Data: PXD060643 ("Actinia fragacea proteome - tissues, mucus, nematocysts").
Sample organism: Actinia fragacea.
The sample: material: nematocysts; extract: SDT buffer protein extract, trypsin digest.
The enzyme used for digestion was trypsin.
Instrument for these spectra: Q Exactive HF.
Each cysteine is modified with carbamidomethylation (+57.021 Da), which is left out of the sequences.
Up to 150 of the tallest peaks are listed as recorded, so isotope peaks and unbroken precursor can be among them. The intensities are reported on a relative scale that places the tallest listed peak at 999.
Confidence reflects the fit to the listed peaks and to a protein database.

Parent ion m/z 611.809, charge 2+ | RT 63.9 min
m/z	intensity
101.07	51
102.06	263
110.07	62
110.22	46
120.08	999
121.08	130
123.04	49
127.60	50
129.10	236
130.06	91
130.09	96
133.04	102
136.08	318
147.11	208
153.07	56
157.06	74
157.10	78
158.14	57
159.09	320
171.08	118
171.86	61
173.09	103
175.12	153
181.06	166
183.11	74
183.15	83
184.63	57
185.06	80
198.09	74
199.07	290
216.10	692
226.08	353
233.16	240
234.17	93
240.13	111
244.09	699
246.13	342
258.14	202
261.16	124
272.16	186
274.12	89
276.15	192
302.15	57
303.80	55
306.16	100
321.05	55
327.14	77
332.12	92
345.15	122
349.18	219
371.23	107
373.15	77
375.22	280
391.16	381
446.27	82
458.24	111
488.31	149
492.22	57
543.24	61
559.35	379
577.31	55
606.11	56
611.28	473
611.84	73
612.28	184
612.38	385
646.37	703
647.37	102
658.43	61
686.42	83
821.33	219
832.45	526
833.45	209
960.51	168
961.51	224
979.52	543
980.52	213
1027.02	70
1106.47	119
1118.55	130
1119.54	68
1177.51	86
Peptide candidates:
1. NEFWSALVEK, probability 0.99
Modified residues: none; Chemical formula: C57H83N13O17; Calculated monoisotopic mass: 1221.6030 Da; Explained intensity: 56%; Bond coverage: 7 of 9; Protein: Calpain-5-like (LOC116301588, A0A6P8IIL7); Protein positions: 158-167; Neutral mass: 1221.603 Da; Residues the ladder does not order: N1-E2, S5-A6
Ions assigned:
| m/z | ion |
|---|---|
| 120.08 | immonium F |
| 646.37 | y6 |
| 244.09 | b2 |
| 216.10 | a2 |
| 979.52 | y8 |
| 832.45 | y7 |
| 391.16 | b3 |
| 226.08 | b2-H2O |
| 159.09 | immonium W |
| 375.22 | y3 |
| 102.06 | immonium E |
| 129.10 | y1-H2O |
| 961.51 | y8-H2O |
| 980.52 | y8 13C |
| 833.45 | y7 13C |
| 147.11 | y1 |
| 258.14 | y2-H2O |
| 276.15 | y2 |
| 272.16 | int SAL |
| 488.31 | y4 |
| 121.08 | immonium F 13C |
| 345.15 | int WSA |
| 458.24 | int WSAL |
| 371.23 | int SALV |
| 647.37 | y6 13C |
| 130.09 | y1-NH3 |
| 373.15 | b3-H2O |
| 327.14 | int WSA-H2O |
| 492.22 | int FWSA |